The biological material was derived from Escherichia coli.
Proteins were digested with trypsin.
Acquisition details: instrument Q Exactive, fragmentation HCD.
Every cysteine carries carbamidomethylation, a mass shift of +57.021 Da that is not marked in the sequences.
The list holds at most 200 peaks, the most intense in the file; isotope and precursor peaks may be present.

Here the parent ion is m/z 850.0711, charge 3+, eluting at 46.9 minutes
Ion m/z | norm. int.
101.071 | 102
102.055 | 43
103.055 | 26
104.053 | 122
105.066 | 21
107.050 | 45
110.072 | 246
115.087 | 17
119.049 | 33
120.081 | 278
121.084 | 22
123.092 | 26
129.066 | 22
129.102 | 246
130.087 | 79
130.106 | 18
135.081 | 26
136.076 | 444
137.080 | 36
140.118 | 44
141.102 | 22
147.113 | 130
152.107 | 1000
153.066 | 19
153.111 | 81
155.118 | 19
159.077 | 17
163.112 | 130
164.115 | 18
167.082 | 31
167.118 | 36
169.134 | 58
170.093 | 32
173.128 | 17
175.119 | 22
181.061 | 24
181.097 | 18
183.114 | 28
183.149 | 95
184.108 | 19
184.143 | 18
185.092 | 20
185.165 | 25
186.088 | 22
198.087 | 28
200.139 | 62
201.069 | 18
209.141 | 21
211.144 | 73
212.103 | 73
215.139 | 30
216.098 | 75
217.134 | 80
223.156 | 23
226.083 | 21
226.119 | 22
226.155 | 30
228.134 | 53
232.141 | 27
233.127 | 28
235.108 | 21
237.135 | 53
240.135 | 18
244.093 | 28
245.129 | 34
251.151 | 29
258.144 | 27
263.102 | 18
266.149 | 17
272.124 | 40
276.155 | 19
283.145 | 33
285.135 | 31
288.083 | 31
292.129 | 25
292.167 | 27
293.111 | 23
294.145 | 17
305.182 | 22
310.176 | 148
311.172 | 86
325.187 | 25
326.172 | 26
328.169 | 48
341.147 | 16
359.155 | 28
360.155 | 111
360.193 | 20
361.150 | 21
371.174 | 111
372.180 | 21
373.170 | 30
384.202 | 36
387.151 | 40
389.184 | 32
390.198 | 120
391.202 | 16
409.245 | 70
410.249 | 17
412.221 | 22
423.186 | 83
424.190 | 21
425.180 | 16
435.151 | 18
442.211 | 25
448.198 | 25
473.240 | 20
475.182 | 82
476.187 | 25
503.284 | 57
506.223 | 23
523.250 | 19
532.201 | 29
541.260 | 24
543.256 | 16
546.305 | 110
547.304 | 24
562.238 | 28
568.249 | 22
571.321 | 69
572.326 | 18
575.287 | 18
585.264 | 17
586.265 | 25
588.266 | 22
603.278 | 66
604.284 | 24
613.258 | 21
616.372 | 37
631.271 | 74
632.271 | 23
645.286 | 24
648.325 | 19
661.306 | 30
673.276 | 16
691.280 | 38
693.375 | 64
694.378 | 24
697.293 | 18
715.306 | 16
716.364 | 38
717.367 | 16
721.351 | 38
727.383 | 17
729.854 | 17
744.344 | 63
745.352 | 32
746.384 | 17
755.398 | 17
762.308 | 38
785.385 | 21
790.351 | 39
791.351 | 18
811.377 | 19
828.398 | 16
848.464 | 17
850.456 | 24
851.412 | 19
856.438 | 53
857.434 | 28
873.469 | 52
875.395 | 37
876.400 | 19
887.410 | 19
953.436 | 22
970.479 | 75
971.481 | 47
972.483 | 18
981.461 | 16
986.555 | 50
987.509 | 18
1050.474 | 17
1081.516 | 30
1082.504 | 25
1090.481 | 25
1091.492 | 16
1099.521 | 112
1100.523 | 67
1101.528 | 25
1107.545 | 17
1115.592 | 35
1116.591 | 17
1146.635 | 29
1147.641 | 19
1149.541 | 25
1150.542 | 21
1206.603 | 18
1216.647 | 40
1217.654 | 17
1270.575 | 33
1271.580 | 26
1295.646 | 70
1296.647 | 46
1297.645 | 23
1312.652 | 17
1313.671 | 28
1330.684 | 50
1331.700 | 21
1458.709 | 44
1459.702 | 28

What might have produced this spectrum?
LPFDDGVMSQYK(+68.03)ENYFHVYK, probability 99%

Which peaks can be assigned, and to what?
147.113  y1
310.176  y2
409.245  y3
546.305  y4
693.375  y5
856.438  y6
970.479  y7
1099.521  y8
1295.646  y9
648.325  y9++
1458.709  y10
729.854  y10++
211.144  b2
473.240  b4
588.266  b5
645.286  b6
875.395  b8
1090.481  b10
129.102  y1-H2O
130.087  y1-NH3
292.167  y2-H2O
1081.516  y8-H2O
1082.504  y8-NH3
541.260  y8-H2O++
721.351  y10-NH3++
828.398  y12-H2O++
183.149  a2
272.124  internal DGV
288.083  internal DDG
360.155  internal PFD
384.202  internal FHV
387.151  internal DDGV
425.180  internal NYF
435.151  internal FDDG
448.198  internal YFH
475.182  internal PFDD
532.201  internal PFDDG
562.238  internal NYFH
575.287  internal SQYK(+68.03)
603.278  internal YK(+68.03)EN
631.271  internal PFDDGV
101.071  Q immonium
102.055  E immonium
104.053  M immonium
110.072  H immonium
120.081  F immonium
136.076  Y immonium
121.084  F immonium 13C
130.106  y1-H2O 13C
137.080  Y immonium 13C
410.249  y3 13C
476.187  internal PFDD 13C
547.304  y4 13C
604.284  internal YK(+68.03)EN 13C
632.271  internal PFDDGV 13C
694.378  y5 13C
857.434  y6 13C
876.400  b8 13C
971.481  y7 13C
972.483  y7 13C2
1091.492  b10 13C
1100.523  y8 13C
1101.528  y8 13C2
1296.647  y9 13C
1297.645  y9 13C2
1459.702  y10 13C